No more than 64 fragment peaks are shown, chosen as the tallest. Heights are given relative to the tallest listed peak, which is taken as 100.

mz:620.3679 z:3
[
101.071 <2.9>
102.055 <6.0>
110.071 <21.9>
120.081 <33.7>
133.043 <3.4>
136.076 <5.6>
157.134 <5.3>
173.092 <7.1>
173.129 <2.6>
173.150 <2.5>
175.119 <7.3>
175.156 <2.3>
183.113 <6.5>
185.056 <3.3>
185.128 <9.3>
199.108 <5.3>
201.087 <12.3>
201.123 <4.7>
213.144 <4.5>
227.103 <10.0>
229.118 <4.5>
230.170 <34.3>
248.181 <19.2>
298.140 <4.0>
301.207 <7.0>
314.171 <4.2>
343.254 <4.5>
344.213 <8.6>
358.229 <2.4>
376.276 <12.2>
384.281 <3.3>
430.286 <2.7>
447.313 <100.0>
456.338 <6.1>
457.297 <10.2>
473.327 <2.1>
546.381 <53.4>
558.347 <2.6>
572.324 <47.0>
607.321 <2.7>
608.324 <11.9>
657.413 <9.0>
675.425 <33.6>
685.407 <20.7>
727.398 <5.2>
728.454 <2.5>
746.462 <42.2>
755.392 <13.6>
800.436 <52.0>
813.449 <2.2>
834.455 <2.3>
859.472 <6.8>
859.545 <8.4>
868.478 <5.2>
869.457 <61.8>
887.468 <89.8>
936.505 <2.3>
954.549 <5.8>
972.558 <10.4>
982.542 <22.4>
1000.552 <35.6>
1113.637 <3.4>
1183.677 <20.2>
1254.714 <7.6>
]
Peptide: [TMT6plex]-NLDLDSIIAEVK[TMT6plex]A (prob. 0.99)
Formula: C77[13C]8H145N17[15N]2O26
Matched intensity: 75%
Bond coverage: 11 of 12
Measured neutral mass: 1858.082 Da
Peptide ends: one end was not made by the enzyme
Order taken from the database: K12-A13
Peak labels: 447.313 -> y2, 546.381 -> y3, 675.425 -> y4, 746.462 -> y5, 859.545 -> y6, 344.213 -> b1, 457.297 -> b2, 572.324 -> b3, 685.407 -> b4, 800.436 -> b5, 887.468 -> b6, 1000.552 -> b7, 1113.637 -> b8, 430.286 -> y2-NH3, 657.413 -> y4-H2O, 728.454 -> y5-H2O, 869.457 -> b6-H2O, 982.542 -> b7-H2O, 859.472 -> a6, 972.558 -> a7, 157.134 -> internal IA-CO, 173.092 -> internal AE-CO, 173.129 -> internal SI-CO, 183.113 -> internal SI-H2O, 185.128 -> internal IA, 201.087 -> internal AE, 201.123 -> internal SI, 229.118 -> internal LD, 314.171 -> internal IAE, 102.055 -> imm(E), 230.170 -> tag ion

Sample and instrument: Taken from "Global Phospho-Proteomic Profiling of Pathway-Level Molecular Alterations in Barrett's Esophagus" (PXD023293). Sample source (organism): Homo sapiens. Cleavage enzyme: trypsin. Recorded on Q Exactive HF-X. Peaks come from MaxQuant's processed lists, in which most multiply charged fragments are given as 1+.